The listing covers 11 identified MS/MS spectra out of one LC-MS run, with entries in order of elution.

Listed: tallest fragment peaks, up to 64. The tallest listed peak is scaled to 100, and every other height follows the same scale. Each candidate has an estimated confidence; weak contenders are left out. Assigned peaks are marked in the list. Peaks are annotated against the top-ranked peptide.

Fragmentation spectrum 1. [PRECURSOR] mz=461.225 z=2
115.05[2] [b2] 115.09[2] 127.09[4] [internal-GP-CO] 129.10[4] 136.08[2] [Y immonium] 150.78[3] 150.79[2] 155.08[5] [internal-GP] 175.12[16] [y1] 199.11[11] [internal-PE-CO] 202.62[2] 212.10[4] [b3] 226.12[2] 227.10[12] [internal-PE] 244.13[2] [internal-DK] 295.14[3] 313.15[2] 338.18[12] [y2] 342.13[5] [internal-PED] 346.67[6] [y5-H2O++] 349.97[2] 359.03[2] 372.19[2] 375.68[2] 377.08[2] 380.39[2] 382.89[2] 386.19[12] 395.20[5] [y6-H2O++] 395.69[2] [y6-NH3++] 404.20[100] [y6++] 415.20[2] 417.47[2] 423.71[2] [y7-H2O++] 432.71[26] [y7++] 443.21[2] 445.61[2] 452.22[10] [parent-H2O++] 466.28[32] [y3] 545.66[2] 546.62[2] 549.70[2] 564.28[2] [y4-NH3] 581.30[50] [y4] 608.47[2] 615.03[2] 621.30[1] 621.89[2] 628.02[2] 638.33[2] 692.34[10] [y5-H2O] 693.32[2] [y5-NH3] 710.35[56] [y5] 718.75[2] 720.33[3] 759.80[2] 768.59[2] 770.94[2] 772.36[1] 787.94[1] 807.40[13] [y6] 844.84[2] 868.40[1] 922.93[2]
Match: GGPEDKYR
Estimated confidence: 99%
Competing matches: none in contention
Bonds covered: 7 of 7 | Precursor neutral mass: 920.435 Da

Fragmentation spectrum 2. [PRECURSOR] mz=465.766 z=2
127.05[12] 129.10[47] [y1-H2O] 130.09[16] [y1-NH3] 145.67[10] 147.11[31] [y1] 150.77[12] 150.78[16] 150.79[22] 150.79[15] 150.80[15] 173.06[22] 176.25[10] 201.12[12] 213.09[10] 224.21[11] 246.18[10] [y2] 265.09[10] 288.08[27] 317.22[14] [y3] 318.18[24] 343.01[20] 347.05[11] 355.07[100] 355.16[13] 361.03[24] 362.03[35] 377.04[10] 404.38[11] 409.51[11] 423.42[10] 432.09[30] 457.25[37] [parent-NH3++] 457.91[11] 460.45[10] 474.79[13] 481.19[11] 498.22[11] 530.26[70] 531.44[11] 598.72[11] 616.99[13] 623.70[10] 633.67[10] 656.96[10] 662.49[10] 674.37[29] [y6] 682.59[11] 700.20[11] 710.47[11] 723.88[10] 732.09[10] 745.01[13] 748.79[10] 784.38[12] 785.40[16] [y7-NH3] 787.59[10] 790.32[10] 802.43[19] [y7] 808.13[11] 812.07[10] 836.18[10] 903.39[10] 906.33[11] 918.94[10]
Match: KQLEDAVK
Estimated confidence: 99%
Competing matches: none in contention
Bonds covered: 5 of 7 | Taxon: Chlamydomonas reinhardtii | Precursor neutral mass: 929.517 Da

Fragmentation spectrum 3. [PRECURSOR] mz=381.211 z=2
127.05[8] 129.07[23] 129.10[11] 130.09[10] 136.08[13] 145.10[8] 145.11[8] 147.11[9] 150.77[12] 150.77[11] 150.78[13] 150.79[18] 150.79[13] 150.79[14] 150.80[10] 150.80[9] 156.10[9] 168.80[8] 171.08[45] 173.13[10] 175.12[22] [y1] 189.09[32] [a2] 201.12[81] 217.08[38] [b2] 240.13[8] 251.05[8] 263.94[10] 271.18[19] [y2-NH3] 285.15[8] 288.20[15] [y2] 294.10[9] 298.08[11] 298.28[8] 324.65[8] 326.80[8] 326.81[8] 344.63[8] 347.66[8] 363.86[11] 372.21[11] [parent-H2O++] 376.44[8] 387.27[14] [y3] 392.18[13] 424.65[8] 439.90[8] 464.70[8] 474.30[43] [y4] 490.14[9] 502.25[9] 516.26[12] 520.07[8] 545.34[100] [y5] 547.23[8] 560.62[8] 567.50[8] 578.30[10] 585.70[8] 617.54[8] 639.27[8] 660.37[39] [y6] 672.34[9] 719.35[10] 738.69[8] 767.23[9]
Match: TDASVLR
Estimated confidence: 99%
Competing matches: none in contention
Bonds covered: 6 of 6 | Taxon: Chlamydomonas reinhardtii | Precursor neutral mass: 760.407 Da

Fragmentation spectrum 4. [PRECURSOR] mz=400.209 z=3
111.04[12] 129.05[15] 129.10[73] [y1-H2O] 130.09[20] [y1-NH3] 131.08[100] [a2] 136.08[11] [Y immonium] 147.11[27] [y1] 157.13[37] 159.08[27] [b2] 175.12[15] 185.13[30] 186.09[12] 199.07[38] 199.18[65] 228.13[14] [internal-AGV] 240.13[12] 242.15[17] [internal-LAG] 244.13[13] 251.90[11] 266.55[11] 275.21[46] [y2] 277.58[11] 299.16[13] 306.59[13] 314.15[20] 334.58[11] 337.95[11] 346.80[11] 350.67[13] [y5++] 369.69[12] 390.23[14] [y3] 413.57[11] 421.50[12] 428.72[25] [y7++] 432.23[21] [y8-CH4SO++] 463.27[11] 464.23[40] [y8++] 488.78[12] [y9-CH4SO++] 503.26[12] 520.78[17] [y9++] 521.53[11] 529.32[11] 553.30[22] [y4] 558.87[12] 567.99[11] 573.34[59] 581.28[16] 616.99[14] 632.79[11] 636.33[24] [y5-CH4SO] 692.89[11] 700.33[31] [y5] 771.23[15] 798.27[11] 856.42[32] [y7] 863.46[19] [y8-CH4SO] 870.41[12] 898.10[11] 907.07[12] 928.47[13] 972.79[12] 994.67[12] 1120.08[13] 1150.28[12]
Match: SALAGVM(+15.99)YDKK
Estimated confidence: 99%
Competing matches: none in contention
Bonds covered: 8 of 10 | Taxon: Chlamydomonas reinhardtii | Precursor neutral mass: 1197.605 Da

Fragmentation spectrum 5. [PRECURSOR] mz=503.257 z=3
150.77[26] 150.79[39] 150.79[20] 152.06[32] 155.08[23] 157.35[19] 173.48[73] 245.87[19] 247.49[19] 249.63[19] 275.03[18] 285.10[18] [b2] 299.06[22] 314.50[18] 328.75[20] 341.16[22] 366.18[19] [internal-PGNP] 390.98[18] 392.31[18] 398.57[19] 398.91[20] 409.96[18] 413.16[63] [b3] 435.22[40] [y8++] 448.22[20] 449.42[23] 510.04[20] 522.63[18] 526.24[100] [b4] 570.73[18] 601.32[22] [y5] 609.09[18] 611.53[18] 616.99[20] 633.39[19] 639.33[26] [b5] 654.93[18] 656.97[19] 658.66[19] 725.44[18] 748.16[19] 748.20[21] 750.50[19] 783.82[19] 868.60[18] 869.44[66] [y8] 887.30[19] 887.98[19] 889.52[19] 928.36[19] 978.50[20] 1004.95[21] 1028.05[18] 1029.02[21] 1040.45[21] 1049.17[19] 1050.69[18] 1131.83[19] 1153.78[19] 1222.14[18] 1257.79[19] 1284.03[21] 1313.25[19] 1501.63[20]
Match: HM(+15.99)QLLPGNPVEEK
Estimated confidence: 90%
Competing matches: none in contention
Bonds covered: 5 of 12 | Taxon: Chlamydomonas reinhardtii | Precursor neutral mass: 1506.749 Da

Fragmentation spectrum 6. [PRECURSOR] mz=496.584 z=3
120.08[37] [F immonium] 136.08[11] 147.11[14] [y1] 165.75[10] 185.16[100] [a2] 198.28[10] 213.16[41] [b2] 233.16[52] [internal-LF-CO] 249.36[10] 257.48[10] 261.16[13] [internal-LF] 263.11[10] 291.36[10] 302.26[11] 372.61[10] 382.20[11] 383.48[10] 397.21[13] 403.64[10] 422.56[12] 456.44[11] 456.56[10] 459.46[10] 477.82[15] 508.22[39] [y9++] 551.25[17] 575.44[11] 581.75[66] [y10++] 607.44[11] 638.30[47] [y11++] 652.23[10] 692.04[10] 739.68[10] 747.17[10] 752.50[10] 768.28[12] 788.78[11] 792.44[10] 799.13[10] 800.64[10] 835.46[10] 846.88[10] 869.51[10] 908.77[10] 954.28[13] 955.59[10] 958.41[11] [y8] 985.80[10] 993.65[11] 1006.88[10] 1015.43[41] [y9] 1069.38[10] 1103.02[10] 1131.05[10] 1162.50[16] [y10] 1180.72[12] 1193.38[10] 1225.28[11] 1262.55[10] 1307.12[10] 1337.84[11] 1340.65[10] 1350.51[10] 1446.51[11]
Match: LVLFGDEEHEATK
Estimated confidence: 90%
Competing matches: none in contention
Bonds covered: 5 of 12 | Taxon: Chlamydomonas reinhardtii | Precursor neutral mass: 1486.730 Da

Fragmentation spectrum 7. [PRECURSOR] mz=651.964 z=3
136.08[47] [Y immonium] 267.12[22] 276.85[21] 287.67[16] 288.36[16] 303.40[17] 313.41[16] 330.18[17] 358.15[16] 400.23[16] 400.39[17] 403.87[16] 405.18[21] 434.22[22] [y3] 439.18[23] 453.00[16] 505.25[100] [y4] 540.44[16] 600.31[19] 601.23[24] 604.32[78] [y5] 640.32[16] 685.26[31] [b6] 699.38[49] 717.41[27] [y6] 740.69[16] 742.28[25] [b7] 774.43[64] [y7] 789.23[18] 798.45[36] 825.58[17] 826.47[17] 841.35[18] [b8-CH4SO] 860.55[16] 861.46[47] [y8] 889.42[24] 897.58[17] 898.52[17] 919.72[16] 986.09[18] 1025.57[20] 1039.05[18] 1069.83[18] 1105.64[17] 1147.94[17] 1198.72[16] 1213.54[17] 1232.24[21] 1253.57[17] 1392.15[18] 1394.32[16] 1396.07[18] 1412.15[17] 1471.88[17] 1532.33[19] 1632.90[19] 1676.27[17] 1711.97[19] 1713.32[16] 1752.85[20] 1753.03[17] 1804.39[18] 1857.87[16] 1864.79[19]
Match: M(+15.99)DEHGVGYSTSGLVAQMR
Estimated confidence: 90%
Competing matches: none in contention
Bonds covered: 8 of 17 | Taxon: Chlamydomonas reinhardtii | Precursor neutral mass: 1952.870 Da

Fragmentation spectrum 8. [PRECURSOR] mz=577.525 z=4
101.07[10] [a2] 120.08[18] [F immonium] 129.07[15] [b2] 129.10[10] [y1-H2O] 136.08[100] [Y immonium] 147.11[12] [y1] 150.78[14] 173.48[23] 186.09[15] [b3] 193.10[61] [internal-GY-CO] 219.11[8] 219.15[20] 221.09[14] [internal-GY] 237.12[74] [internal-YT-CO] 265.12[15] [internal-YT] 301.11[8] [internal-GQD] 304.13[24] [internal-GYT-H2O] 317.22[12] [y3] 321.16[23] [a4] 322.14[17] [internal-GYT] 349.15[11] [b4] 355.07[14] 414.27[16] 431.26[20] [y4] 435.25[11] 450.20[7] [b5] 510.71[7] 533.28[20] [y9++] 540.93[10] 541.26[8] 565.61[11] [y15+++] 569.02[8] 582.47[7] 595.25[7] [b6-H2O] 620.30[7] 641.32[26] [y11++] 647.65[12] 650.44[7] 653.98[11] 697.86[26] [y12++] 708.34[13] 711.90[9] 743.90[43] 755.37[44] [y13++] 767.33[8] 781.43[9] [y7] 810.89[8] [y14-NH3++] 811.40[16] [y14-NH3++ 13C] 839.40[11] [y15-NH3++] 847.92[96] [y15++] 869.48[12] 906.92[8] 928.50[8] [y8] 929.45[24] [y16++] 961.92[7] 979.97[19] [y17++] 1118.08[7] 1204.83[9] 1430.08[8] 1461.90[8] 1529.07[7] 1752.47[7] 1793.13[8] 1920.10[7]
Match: GAGYTYGQDISEHFNHVNGLK
Estimated confidence: 99%
Competing matches: none in contention
Bonds covered: 14 of 20 | Taxon: Chlamydomonas reinhardtii | Precursor neutral mass: 2306.071 Da

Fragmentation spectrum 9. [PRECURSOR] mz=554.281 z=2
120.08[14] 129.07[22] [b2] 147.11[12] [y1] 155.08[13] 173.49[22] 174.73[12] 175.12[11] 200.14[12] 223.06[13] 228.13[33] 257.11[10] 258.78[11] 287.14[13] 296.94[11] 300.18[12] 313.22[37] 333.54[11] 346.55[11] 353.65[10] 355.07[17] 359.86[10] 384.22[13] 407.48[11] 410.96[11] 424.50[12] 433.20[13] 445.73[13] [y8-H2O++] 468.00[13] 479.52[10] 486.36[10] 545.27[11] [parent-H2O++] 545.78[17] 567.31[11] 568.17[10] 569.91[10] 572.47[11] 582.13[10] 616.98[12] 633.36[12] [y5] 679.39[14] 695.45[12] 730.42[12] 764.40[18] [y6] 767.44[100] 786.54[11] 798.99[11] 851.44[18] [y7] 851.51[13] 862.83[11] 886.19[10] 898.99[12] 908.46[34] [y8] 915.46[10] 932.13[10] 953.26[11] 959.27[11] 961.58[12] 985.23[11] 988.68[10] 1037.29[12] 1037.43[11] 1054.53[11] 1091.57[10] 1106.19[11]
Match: AGAGSMIELMK
Estimated confidence: 99%
Competing matches: none in contention
Bonds covered: 6 of 10 | Taxon: Chlamydomonas reinhardtii | Precursor neutral mass: 1106.547 Da

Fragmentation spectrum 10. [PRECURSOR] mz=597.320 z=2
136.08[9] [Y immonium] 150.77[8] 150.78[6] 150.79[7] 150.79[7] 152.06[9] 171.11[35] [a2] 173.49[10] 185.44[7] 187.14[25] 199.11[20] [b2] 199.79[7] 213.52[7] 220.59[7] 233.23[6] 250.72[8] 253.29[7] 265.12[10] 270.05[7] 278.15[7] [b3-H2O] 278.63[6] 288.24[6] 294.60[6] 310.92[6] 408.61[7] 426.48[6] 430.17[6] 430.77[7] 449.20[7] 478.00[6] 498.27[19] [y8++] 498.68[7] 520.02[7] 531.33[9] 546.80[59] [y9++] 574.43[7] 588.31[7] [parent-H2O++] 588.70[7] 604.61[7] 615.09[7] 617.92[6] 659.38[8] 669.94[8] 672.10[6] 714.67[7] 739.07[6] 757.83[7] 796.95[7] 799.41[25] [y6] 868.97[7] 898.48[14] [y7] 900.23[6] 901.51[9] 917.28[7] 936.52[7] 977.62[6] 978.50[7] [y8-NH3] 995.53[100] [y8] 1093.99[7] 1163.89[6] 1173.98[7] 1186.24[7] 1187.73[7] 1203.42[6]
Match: TPPVSFNLYR
Estimated confidence: 90%
Competing matches: none in contention
Bonds covered: 4 of 9 | Taxon: Chlamydomonas reinhardtii | Precursor neutral mass: 1192.625 Da

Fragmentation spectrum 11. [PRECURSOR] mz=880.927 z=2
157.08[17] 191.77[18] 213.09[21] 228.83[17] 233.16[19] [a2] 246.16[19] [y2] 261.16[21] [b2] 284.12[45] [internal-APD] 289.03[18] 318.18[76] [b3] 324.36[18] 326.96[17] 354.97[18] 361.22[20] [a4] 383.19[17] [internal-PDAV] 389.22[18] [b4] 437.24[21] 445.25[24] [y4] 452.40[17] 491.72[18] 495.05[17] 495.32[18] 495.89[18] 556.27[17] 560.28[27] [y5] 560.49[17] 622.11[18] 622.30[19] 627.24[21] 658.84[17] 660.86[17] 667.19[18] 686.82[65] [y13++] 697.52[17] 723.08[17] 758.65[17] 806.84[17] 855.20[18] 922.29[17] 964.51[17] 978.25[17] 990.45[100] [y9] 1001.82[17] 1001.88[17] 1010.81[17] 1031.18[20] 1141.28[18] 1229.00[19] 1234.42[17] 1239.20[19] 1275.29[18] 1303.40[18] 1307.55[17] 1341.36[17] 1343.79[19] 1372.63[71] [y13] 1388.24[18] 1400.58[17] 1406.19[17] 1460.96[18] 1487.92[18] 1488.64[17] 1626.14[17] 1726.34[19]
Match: LFGAPDAVSDLDDQAAR
Estimated confidence: 90%
Competing matches: none in contention
Bonds covered: 7 of 16 | Taxon: Chlamydomonas reinhardtii | Precursor neutral mass: 1759.839 Da

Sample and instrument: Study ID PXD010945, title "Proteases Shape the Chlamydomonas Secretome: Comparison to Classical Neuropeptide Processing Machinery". The biological source of the sample is Chlamydomonas reinhardtii. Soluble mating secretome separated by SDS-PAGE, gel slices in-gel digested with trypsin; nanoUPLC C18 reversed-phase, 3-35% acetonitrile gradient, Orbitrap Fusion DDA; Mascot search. Sample details: material: soluble secretome of mating gametes; extract: SDS-PAGE gel slice, tryptic digest. enzyme=trypsin. Instrument = Orbitrap Fusion.